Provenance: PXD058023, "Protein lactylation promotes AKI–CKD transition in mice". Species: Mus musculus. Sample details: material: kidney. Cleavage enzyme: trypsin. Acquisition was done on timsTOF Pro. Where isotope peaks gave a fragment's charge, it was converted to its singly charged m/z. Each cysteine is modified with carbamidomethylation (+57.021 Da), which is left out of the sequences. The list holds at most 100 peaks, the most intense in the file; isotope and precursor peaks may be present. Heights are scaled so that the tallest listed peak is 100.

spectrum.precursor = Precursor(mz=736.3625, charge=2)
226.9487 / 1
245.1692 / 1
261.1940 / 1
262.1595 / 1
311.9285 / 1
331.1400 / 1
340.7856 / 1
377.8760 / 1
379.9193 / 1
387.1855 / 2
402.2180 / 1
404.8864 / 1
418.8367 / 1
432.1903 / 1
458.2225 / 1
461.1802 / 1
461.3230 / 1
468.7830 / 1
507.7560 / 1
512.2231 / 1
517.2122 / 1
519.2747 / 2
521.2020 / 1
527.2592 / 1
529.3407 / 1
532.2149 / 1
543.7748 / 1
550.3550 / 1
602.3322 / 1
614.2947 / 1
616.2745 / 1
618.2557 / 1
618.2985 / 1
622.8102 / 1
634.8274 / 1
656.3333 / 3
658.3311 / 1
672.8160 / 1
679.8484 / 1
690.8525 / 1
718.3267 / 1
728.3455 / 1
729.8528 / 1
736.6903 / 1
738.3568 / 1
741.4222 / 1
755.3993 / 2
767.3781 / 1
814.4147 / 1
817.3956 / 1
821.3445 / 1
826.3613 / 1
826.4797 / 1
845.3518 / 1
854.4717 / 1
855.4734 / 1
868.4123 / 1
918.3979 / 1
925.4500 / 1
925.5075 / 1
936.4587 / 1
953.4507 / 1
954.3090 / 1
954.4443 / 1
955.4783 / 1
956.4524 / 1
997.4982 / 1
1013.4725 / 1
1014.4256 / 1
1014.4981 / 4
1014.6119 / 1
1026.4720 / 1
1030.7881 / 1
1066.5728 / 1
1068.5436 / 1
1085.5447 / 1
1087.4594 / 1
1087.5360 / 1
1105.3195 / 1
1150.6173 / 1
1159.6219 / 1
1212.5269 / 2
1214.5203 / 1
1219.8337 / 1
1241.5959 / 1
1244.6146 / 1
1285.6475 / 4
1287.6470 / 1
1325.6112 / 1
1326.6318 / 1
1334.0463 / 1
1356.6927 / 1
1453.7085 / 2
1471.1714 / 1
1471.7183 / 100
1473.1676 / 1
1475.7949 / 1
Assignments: 387.19 (b3), 458.22 (b4), 507.76 (y9++), 519.27 (y5), 618.26 (b5), 656.33 (y6), 755.40 (y7), 854.47 (y8), 925.45 (a8), 953.45 (b8), 1014.50 (y9), 1085.54 (y10), 1212.53 (b11), 1285.65 (y11), 1325.61 (b12), 1356.69 (y12), 1471.72 (precursor)
Putative IDs:
1. DAK(lac)ACVVHGSDLK (90%)
Chemical formula: C61H102N18O22S | Explained intensity: 86% | Backbone bonds with an ion: 10 of 12 | From protein: Sodium/potassium-transporting ATPase subunit alpha-1 (Atp1a1, Q8VDN2) | Position in protein: 659-671 | Organism: Mus musculus | Observed mass: 1470.710 Da